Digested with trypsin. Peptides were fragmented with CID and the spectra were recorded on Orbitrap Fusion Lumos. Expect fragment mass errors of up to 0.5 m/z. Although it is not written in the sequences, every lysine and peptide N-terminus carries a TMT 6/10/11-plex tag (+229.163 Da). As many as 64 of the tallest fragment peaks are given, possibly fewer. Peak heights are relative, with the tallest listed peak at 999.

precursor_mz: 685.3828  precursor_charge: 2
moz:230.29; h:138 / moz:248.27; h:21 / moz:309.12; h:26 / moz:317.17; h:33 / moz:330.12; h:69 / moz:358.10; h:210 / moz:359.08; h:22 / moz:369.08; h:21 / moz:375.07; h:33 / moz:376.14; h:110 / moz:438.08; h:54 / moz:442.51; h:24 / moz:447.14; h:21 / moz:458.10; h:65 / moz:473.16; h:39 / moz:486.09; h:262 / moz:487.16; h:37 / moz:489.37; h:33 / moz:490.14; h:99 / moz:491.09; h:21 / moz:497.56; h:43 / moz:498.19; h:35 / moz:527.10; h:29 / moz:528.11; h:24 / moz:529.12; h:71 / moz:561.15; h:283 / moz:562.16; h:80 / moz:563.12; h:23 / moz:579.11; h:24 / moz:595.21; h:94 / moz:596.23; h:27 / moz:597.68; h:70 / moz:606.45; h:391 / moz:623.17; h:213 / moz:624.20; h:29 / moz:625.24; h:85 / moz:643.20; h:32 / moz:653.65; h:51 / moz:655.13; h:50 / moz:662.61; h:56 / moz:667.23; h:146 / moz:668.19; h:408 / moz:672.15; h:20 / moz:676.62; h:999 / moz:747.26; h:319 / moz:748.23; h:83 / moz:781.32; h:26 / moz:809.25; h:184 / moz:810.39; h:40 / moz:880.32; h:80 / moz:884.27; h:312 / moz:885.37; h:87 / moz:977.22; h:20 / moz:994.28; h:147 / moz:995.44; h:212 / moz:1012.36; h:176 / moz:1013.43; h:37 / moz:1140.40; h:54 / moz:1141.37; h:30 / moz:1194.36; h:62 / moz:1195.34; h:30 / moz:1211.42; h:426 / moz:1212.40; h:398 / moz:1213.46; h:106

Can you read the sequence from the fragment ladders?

Taking the precursor at m/z 685.3828 with its charge of 2+, we get a neutral mass of 1368.751 Da.

y ions, from the C-terminus, starting at water plus a proton (19.018):
y1 376.14: +357.12 = K(+229.16)
y2 490.14: +114.00 = N
y3 561.15: +71.01 = A
y ion 747.26: +186.11 = a mass that would fit W, or A + D, or E + G, or S + V
y ion 884.27: +137.01 = H
y ion 1012.36: +128.09 = Q
Gap between the last y ion and the whole peptide (MH+): 357.40 = Q with the terminal +229.16

b series | from N-terminus | start H+ (1.007):
b1 358.10: +357.09 = Q with the terminal +229.16
b2 486.09: +127.99 = Q
b3 623.17: +137.08 = H
b ion 809.25: +186.08 = a mass that would fit W, or A + D, or E + G, or S + V
b ion 880.32: +71.07 = A
b ion 994.28: +113.96 = N
Last b ion to whole peptide (MH+, less water): 357.47 = K(+229.16)

Combined: QQH(186.08 Da)ANK. These steps give only the mass of each gap.

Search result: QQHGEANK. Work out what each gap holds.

186.08 = GE (calculated 186.064)
Peptide mass: 1368.752 Da (calculated).

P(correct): 0.95
Fragment matches:
ion	m/z
a1	330.12
b1	358.10
y1	376.14
a2	458.10
y2-NH3	473.16
b2	486.09
b2 13C	487.16
y2	490.14
y2 13C	491.09
y3	561.15
y3 13C	562.16
a3	595.21
b3	623.17
b3 13C	624.20
y4-H2O	672.15
prec-H2O++	676.62
y5	747.26
y5 13C	748.23
a5	781.32
b5	809.25
b5 13C	810.39
b6	880.32
y6	884.27
y6 13C	885.37
b7-NH3	977.22
b7	994.28
y7-NH3	995.44
y7	1012.36
y7 13C	1013.43